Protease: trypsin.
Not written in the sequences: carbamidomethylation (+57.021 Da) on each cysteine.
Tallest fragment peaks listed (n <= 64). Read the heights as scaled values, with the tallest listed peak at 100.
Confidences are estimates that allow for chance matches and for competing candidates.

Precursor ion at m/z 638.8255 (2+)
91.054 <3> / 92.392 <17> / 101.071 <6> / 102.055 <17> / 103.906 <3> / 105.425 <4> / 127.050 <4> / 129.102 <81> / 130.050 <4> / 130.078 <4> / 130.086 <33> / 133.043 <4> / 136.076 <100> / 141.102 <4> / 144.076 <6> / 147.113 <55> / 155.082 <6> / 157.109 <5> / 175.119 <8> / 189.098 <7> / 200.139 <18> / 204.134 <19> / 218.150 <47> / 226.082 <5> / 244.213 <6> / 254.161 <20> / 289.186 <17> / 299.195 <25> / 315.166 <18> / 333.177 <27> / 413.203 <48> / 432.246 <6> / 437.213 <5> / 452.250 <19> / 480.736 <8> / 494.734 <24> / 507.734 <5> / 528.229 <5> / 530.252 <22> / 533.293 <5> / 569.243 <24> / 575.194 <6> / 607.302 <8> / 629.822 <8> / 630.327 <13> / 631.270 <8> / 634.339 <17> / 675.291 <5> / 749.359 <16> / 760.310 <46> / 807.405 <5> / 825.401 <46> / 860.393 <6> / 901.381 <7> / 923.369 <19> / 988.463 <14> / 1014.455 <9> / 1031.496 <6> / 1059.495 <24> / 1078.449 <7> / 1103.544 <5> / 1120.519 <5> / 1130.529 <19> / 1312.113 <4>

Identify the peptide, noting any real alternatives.
RPHYGVDYAAK
Confidence: 99%

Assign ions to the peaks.
129.10: y1-H2O, 130.09: y1-NH3, 136.08: immonium Y, 147.11: y1, 200.14: y2-H2O, 218.15: y2, 254.16: b2, 289.19: y3, 413.20: b7^2+, 452.25: y4, 494.73: b8^2+, 530.25: b9^2+, 629.82: parent-H2O^2+, 825.40: b7, 988.46: b8, 1059.50: b9, 1130.53: b10